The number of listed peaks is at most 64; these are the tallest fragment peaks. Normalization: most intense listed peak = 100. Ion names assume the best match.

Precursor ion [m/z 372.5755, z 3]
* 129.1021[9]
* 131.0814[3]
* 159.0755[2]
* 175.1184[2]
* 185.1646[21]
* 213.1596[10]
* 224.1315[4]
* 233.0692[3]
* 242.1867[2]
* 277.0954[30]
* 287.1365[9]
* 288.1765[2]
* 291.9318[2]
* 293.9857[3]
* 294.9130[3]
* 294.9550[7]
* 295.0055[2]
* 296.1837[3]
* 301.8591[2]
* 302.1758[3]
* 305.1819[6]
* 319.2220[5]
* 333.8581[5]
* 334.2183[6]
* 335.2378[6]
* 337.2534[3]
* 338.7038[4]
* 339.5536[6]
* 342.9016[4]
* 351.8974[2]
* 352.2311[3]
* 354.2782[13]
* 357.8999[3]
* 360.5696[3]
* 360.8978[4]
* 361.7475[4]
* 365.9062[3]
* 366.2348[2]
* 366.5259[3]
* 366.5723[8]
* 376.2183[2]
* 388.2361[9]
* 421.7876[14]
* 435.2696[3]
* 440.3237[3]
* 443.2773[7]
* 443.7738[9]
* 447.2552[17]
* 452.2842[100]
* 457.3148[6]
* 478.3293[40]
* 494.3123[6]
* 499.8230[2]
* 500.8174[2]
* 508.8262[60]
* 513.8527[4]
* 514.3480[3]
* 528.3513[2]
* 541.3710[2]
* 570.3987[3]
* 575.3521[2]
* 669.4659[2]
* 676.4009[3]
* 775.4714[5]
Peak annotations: 305.1819 -> y3 +GTK; 376.2183 -> y4 +A; 447.2552 -> y5 +A; 224.1315 -> y5 2+; 575.3521 -> y6 +K; 288.1765 -> y6 2+; 676.4009 -> y7 +T; 338.7038 -> y7 2+; 775.4714 -> y8 +V; 388.2361 -> y8 2+; 452.2842 -> y9 2+ +K; 301.8591 -> y9 3+; 508.8262 -> y10 2+ +L; 339.5536 -> y10 3+; 213.1596 -> b2 +VL; 440.3237 -> b4 +KV; 541.3710 -> b5 +T; 669.4659 -> b6 +K; 335.2378 -> b6 2+; 129.1021 -> y1-H2O; 443.2773 -> y9-H2O 2+; 443.7738 -> y9-NH3 2+; 499.8230 -> y10-H2O 2+; 361.7475 -> b7-H2O 2+; 185.1646 -> a2; 366.5723 -> precursor-H2O 3+; 131.0814 -> int. GT-CO; 159.0755 -> int. GT; 242.1867 -> int. LK; 457.3148 -> int. KVTK
Putative IDs:
* VLKVTKAAGTK | 0.99
Chemical formula: C50H94N14O14
Monoisotopic mass: 1114.7074 Da
Precursor error: -2.4 ppm
Explained intensity: 61%
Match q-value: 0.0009
Protein match: Small ribosomal subunit protein uS17 (RPS11, P62280)
Organism: Homo sapiens
Neutral mass: 1114.705 Da

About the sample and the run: Biological source: Homo sapiens. Recorded for this sample: material: peripheral blood mononuclear cells; clinical group: acute myeloid leukemia; extract: HLA-bound peptides (immunoprecipitation). Proteolytic digestion was not part of the sample preparation. Frag. method: CID.